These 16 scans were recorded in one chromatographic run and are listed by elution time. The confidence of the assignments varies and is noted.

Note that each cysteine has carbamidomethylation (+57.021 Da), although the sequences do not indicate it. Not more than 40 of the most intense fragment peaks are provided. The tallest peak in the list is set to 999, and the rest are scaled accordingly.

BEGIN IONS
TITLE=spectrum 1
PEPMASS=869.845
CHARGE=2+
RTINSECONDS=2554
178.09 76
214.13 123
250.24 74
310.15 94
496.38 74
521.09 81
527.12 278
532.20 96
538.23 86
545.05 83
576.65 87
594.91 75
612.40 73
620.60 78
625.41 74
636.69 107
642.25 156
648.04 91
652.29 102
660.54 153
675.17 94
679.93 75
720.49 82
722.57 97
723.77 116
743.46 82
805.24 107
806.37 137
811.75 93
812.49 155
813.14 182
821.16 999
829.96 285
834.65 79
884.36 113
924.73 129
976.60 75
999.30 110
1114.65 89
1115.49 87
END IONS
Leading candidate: RGS[+79.9663]EDDTYSSSQGNR, moderate; or RGSEDDTYS[+79.9663]SSQGNR, very weak; or RGSEDDT[+79.9663]YSSSQGNR, very weak
Too few site-determining ions to place the modification firmly.
Peak identities for the first candidate: b2 (214.13), b5-H3PO4 (527.12), b6-H3PO4 (642.25), y6 or b12-H3PO4(2+) (648.04), y12(2+) (679.93), precursor-H3PO4(2+) (821.16), y9 (999.30), y10 (1114.65)

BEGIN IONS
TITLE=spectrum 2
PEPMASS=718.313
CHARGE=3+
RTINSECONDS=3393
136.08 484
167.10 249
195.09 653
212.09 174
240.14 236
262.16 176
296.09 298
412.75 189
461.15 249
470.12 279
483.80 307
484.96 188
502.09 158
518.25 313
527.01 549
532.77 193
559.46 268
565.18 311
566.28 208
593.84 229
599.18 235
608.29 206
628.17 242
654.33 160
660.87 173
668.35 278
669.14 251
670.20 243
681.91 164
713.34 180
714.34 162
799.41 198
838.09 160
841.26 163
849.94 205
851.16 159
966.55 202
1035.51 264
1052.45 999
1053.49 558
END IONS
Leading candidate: GHTSSISSYT[+79.9663]PNQNEHASR, weak; or GHTSSISS[+79.9663]YTPNQNEHASR, very weak; or GHTSSIS[+79.9663]SYTPNQNEHASR, very weak; or GHTS[+79.9663]SISSYTPNQNEHASR, very weak
Too few site-determining ions to place the modification firmly.
Source protein: COPII coat assembly protein SEC16 (SEC16, P48415)
Protein positions: 837-855
Organism: Saccharomyces cerevisiae
Peak identities for the first candidate: Imm-Y (136.08), a2 or y3(2+) (167.10), b2 (195.09), y2 (262.16), b3 (296.09), b9(2+) (461.15), b5 or y4 (470.12), b10-H3PO4(2+) (502.09), y9(2+) (527.01), b6-H2O (565.18), y5 (599.18), y6 (713.34), y7 (841.26), y9 (1052.45), y9+i (1053.49)

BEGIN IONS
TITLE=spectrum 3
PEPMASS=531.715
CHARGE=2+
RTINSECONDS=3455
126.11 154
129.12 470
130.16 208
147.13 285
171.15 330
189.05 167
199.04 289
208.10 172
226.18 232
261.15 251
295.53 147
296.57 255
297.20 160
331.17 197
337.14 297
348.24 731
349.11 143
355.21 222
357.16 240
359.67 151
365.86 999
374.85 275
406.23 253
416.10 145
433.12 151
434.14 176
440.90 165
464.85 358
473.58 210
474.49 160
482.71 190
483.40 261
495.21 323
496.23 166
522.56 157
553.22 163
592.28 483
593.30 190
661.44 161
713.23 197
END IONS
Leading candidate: ESSS[+79.9663]PFSNK, weak; or ES[+79.9663]SSPFSNK, very weak; or ESS[+79.9663]SPFSNK, very weak
Too few site-determining ions to place the modification firmly.
Source protein: Protein GAT2 (GAT2, P40209)
Protein positions: 289-297
Organism: Saccharomyces cerevisiae
Peak identities for the first candidate: y1-H2O (129.12), y1 (147.13), a2 (189.05), b2-H2O (199.04), y2 (261.15), y3-NH3 or y6-H3PO4(2+) (331.17), y3 (348.24), y7-H3PO4(2+) (374.85), precursor-H3PO4(2+) (482.71), y4 (495.21), precursor-H2O(2+) (522.56), y5 (592.28), y5+i (593.30)

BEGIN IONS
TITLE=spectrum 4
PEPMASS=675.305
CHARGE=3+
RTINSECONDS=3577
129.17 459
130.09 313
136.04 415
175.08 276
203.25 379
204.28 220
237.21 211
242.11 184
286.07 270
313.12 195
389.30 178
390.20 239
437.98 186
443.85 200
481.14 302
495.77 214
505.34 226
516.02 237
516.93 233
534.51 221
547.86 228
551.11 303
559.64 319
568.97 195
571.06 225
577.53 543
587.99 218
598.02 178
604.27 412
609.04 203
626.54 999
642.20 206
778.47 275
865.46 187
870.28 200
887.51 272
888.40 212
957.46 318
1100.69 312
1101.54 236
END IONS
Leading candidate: TTTASTASSSS[+79.9663]PSSSSQTIR, weak; or TTTASTASSS[+79.9663]SPSSSSQTIR, very weak
Too few site-determining ions to place the modification firmly.
Peak identities for the first candidate: y1 (175.08), b2 (203.25), b3-H2O (286.07), y3 (389.30), y5 (604.27), y11(2+) (609.04), y7 (778.47), y8 (865.46)

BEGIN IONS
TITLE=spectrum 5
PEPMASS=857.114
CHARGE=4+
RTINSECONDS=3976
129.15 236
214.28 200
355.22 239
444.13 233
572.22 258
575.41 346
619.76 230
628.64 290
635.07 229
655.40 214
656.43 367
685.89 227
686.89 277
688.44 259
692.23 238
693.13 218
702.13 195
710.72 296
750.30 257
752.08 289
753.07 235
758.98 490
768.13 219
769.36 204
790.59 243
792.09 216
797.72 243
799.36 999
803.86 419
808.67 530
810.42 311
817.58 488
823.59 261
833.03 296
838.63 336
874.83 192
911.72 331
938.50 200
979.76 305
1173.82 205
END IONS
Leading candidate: EDERS[+79.9663]AGDDNLSGHS[+79.9663]VPSSGSAQATTHQTAPR, very weak; or EDERSAGDDNLS[+79.9663]GHS[+79.9663]VPSSGSAQATTHQTAPR, very weak; or EDERS[+79.9663]AGDDNLS[+79.9663]GHSVPSSGSAQATTHQTAPR, very weak; or EDERS[+79.9663]AGDDNLSGHSVPSS[+79.9663]GSAQATTHQTAPR, very weak
Too few site-determining ions to place the modification firmly.
Peak identities for the first candidate: y6(2+) (355.22), y4 (444.13), y5 (572.22), b6-H2O or y15(2+) (750.30), b6 (768.13), y16(2+) (799.36), y7 (810.42), y8 (911.72), b23-H3PO4(2+) (1173.82)

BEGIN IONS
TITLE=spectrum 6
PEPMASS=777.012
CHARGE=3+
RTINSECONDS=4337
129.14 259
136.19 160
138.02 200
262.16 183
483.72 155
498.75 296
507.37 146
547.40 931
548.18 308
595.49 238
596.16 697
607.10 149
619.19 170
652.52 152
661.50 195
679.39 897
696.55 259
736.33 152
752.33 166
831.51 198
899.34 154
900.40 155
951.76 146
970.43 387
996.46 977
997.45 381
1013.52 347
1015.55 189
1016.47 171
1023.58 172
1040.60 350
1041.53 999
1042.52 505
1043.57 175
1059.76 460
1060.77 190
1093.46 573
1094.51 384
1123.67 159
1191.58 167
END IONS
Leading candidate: IS[+79.9663]ESVRDNSAPPPYEESESR, weak; or ISES[+79.9663]VRDNSAPPPYEESESR, weak; or ISESVRDNS[+79.9663]APPPYEESESR, very weak
Too few site-determining ions to place the modification firmly.
Source protein: Activator of C kinase protein 1 (ACK1, Q07622)
Protein positions: 160-179
Organism: Saccharomyces cerevisiae
Peak identities for the first candidate: Imm-Y (136.19), y2 (262.16), y8(2+) (498.75), y9(2+) (547.40), b5 or y10(2+) (596.16), y5 (607.10), b11(2+) (619.19), y6 (736.33), b6 (752.33), y7 (899.34), y8 (996.46), y8+i (997.45), b10-H3PO4 (1041.53), b10-H3PO4+i (1042.52), y19-H3PO4(2+) (1059.76), y9 (1093.46), y9+i (1094.51)

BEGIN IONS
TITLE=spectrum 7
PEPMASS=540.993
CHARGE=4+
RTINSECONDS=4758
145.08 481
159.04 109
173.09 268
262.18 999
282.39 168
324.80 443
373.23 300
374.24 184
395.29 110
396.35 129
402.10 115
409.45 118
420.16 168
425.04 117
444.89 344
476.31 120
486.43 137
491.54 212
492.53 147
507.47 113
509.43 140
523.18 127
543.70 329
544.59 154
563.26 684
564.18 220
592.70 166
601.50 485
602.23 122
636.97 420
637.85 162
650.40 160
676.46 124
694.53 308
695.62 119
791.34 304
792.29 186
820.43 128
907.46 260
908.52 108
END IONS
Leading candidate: SGRFDIDADS[+79.9663]EANLRGDSR, very strong
Bond coverage: 10 of 18
Source protein: Uncharacterized membrane protein TOS7 (TOS7, Q08157)
Protein positions: 215-233
Organism: Saccharomyces cerevisiae
Peak identities: b2 (145.08), y2 (262.18), b5(2+) (282.39), b7(2+) (396.35), y7(2+) (409.45), y8(2+) (444.89), y9(2+) (509.43), y10-H3PO4(2+) (543.70), b5 (563.26), b5+i (564.18), y10(2+) (592.70), y11-H3PO4(2+) or b17-H3PO4(3+) (601.50), y12-H3PO4(2+) or b11(2+) (636.97), y11(2+) (650.40), b6 (676.46), y13-H3PO4(2+) (694.53), b7 (791.34), b7+i (792.29)

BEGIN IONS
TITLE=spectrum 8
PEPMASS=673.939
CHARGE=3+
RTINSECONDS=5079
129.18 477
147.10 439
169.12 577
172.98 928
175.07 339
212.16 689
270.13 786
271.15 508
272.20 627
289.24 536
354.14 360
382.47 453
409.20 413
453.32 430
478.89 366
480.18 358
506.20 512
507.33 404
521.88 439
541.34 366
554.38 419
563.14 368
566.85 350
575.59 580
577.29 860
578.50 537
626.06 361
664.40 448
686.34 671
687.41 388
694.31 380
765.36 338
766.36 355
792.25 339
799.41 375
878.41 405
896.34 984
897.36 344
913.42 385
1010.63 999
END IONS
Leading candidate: S[+79.9663]LSSQS[+79.9663]FDNETSPAHPR, weak; or SLS[+79.9663]SQS[+79.9663]FDNETSPAHPR, very weak; or SLSS[+79.9663]QS[+79.9663]FDNETSPAHPR, very weak; or S[+79.9663]LSS[+79.9663]QSFDNETSPAHPR, very weak
Too few site-determining ions to place the modification firmly.
Peak identities for the first candidate: y1 (175.07), b3-H3PO4 (270.13), y2 (272.20), y3 (409.20), y4 (480.18), y5 (577.29), y6 (664.40), y7 (765.36)

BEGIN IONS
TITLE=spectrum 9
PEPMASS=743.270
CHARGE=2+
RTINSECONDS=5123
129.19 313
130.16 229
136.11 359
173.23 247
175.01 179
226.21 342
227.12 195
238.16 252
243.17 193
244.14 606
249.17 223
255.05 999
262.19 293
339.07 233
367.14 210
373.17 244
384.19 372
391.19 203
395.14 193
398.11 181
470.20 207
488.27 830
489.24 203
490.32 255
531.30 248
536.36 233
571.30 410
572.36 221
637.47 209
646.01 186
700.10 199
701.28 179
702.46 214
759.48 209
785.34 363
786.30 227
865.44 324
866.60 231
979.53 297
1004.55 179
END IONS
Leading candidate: S[+79.9663]ANEFSTT[+79.9663]PEDK, moderate; or S[+79.9663]ANEFS[+79.9663]TTPEDK, very weak; or S[+79.9663]ANEFST[+79.9663]TPEDK, very weak
Too few site-determining ions to place the modification firmly.
Source protein: Protein SKG3 (SKG3, Q06315)
Protein positions: 592-603
Organism: Saccharomyces cerevisiae
Peak identities for the first candidate: y1-H2O (129.19), y2-H2O (244.14), b3-H3PO4 (255.05), y2 (262.19), y3-H2O (373.17), b4-H3PO4 (384.19), y3 (391.19), y4-H2O (470.20), y4 (488.27), y4+i (489.24), b5-H3PO4 (531.30), y5-H3PO4 (571.30), y7-H3PO4 (759.48), y8 (1004.55)

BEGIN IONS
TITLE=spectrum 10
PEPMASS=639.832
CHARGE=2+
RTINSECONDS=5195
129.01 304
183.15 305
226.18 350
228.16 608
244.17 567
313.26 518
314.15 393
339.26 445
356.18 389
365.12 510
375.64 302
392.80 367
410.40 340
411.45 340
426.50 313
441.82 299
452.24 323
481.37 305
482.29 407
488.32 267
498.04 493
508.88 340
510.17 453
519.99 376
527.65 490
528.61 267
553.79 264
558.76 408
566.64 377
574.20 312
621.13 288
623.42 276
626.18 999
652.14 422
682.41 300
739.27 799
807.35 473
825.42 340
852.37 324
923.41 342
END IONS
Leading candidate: INQALLGASS[+79.9663]PK, strong; or INQALLGAS[+79.9663]SPK, very weak
Too few site-determining ions to place the modification firmly.
Bond coverage: 7 of 11
Source protein: Chromatin structure-remodeling complex subunit RSC4 (RSC4, Q02206)
Protein positions: 190-201
Organism: Saccharomyces cerevisiae
Peak identities for the first candidate: b2 (228.16), y2 (244.17), b3 (356.18), y4 (498.04), y6 (626.18), y7 (739.27), y9-H3PO4 (825.42), y8 (852.37), y9 (923.41)

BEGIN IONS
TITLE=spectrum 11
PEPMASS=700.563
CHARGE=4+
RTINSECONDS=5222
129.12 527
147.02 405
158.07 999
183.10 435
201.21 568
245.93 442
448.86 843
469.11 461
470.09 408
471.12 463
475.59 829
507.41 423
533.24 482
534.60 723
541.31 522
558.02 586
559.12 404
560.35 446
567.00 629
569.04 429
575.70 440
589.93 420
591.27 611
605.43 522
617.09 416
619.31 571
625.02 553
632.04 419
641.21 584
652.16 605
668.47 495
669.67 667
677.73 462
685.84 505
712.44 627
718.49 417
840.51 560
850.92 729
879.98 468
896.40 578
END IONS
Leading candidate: NAPLDS[+79.9663]KDENFASVS[+79.9663]PAGPSSVHNAK, very weak; or NAPLDSKDENFAS[+79.9663]VS[+79.9663]PAGPSSVHNAK, very weak
Too few site-determining ions to place the modification firmly.
Peak identities for the first candidate: y1-H2O (129.12), y1 (147.02), a2 (158.07), y4 (469.11), y9 (896.40)

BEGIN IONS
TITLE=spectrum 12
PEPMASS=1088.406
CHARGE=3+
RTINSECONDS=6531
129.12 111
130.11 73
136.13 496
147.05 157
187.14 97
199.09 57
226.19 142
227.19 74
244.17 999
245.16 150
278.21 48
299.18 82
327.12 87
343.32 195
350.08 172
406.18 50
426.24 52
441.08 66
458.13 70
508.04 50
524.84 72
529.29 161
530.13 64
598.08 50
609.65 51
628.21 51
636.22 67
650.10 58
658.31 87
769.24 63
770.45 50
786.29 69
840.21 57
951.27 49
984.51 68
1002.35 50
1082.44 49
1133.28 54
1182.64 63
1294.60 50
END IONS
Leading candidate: GEYYNQDNNDGLEEDES[+79.9663]ES[+79.9663]EQEADVPK, weak; or GEYY[+79.9663]NQDNNDGLEEDESES[+79.9663]EQEADVPK, very weak; or GEYY[+79.9663]NQDNNDGLEEDES[+79.9663]ESEQEADVPK, very weak
Too few site-determining ions to place the modification firmly.
Source protein: FK506-binding protein 4 (FPR4, Q06205)
Protein positions: 64-90
Organism: Saccharomyces cerevisiae
Peak identities for the first candidate: y1-H2O (129.12), Imm-Y (136.13), y1 (147.05), b2 (187.14), y2-H2O (226.19), y2 (244.17), y3 (343.32), b3 (350.08), y5 (529.29), y5+i (530.13), y6 (658.31), y7 (786.29), b21-H2O(2+) (1294.60)

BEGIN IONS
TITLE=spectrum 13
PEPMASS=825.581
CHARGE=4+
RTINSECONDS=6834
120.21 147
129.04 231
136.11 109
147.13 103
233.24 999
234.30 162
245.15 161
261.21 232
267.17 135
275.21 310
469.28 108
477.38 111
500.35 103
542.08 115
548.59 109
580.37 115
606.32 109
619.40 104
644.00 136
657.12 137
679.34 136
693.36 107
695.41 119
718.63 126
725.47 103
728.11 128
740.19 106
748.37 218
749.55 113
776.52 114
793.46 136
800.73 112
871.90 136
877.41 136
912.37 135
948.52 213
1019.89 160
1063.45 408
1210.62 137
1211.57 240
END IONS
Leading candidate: FIEATKES[+79.9663]DEDS[+79.9663]DADEFFDAEEAASDKK, very weak; or FIEAT[+79.9663]KES[+79.9663]DEDSDADEFFDAEEAASDKK, very weak; or FIEAT[+79.9663]KESDEDS[+79.9663]DADEFFDAEEAASDKK, very weak
Too few site-determining ions to place the modification firmly.
Source protein: Oxysterol-binding protein homolog 1 (SWH1, P35845)
Protein positions: 701-728
Organism: Saccharomyces cerevisiae
Peak identities for the first candidate: y1 (147.13), a2 (233.24), b2 (261.21), y2 (275.21), y4 (477.38), y6 (619.40), y12(2+) (679.34), y7 (748.37), y7+i (749.55), y8 (877.41), y9 (948.52), y10 (1063.45), y11 (1210.62)

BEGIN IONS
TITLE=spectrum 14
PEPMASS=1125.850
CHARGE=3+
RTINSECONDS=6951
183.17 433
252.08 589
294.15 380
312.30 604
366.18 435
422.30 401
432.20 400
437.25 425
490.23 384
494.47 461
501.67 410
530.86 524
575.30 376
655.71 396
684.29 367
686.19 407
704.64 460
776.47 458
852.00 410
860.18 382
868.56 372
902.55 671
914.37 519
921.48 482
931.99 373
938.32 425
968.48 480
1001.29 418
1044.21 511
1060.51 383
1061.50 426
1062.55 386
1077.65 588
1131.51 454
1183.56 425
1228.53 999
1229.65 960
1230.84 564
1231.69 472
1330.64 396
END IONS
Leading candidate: NHQQQSAIELSEASENAET[+79.9663]PAPLTLENMDK, very weak; or NHQQQS[+79.9663]AIELSEASENAETPAPLTLENMDK, very weak; or NHQQQSAIELS[+79.9663]EASENAETPAPLTLENMDK, very weak; or NHQQQSAIELSEAS[+79.9663]ENAETPAPLTLENMDK, very weak
Too few site-determining ions to place the modification firmly.
Peak identities for the first candidate: b2 (252.08), y9(2+) (530.86), b10(2+) (575.30), y9 (1060.51), y10 (1131.51), y11 (1228.53), y11+i (1229.65)

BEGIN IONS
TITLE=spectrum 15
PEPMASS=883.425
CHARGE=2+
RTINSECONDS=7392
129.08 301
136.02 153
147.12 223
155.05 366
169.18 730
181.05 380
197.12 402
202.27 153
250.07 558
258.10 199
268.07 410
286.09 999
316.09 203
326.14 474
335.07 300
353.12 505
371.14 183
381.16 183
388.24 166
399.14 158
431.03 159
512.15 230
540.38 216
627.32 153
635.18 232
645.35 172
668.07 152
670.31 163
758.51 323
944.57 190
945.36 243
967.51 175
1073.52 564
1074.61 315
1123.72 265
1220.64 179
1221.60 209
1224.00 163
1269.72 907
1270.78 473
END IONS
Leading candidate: ES[+79.9663]SIPVEGELEQLQK, weak; or ESS[+79.9663]IPVEGELEQLQK, weak
Too few site-determining ions to place the modification firmly.
Source protein: Metal resistance protein YCF1 (YCF1, P39109)
Protein positions: 876-890
Organism: Saccharomyces cerevisiae
Peak identities for the first candidate: y1-H2O (129.08), y1 (147.12), y2-NH3 (258.10), b3-H3PO4 (286.09), y3 (388.24), b4-H3PO4 (399.14), y5-H2O (627.32), y5 (645.35), y6 (758.51), y8 (944.57), y9 (1073.52), y9+i (1074.61), y11 (1269.72), y11+i (1270.78)

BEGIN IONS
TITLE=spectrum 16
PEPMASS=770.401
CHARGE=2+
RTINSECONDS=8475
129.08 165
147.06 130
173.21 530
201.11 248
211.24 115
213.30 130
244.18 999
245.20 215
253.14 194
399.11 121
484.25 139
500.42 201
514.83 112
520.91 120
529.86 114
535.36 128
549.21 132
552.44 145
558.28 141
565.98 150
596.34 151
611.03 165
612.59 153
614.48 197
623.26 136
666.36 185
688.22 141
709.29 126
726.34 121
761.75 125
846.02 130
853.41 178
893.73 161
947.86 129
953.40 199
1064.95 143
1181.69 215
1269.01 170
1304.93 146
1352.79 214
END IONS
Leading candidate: SLNSS[+79.9663]PLFGLSIPK, moderate; or SLNS[+79.9663]SPLFGLSIPK, very weak; or SLNSSPLFGLS[+79.9663]IPK, very weak
Too few site-determining ions to place the modification firmly.
Source protein: DNA polymerase alpha subunit B (POL12, P38121)
Protein positions: 97-110
Organism: Saccharomyces cerevisiae
Peak identities for the first candidate: y1-H2O (129.08), y1 (147.06), a2 (173.21), b2 (201.11), y2 (244.18), y10-H3PO4(2+) (520.91), y6-H2O (596.34), y6 (614.48), b6 (666.36)

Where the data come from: In terms of species, the sample is from Saccharomyces cerevisiae. The study examines how the TORC1 regulators Ait1, Gcn2 and SEAC/GATOR tune TORC1 signalling in budding yeast as cells shift from glutamine to proline medium and then to complete nitrogen starvation. Phosphoproteomics, with total protein measured from the enrichment flow-through, is compared across mutant strains and nitrogen conditions. Peptides were generated by digestion with trypsin. Acquisition was done on Orbitrap Fusion Lumos. Fragments were measured at unit resolution, so match them within 0.5 m/z.